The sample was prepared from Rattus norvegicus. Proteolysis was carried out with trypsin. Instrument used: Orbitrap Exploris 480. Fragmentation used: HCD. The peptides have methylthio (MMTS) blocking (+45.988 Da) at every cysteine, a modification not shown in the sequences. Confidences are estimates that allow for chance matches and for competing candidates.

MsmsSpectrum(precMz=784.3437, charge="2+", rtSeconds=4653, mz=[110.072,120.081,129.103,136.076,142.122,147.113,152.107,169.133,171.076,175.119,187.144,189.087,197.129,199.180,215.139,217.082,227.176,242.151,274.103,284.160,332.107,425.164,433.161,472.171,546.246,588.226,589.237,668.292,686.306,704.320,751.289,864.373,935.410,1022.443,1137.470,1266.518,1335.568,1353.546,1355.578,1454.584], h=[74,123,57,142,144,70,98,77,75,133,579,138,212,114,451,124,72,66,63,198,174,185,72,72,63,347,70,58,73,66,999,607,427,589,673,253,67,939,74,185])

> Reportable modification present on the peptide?
Modifications to report: none.

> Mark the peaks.
Imm-Y (136.076); int. TS-H2O (171.076); y1+ (175.119); a2+ (187.144); int. TS (189.087); b2-H2O+ (197.129); b2+ (215.139); int. SE (217.082); int. DSA (274.103); b3-H2O+ (284.160); int. SED (332.107); y3+ (425.164); y4+ (588.226); y5+ (751.289); y6+ (864.373); y7+ (935.410); y8+ (1022.443); y9+ (1137.470); y10+ (1266.518); y11+ (1353.546); y12+ (1454.584)

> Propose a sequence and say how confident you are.
  LTSEDSAIYYCTR, 99%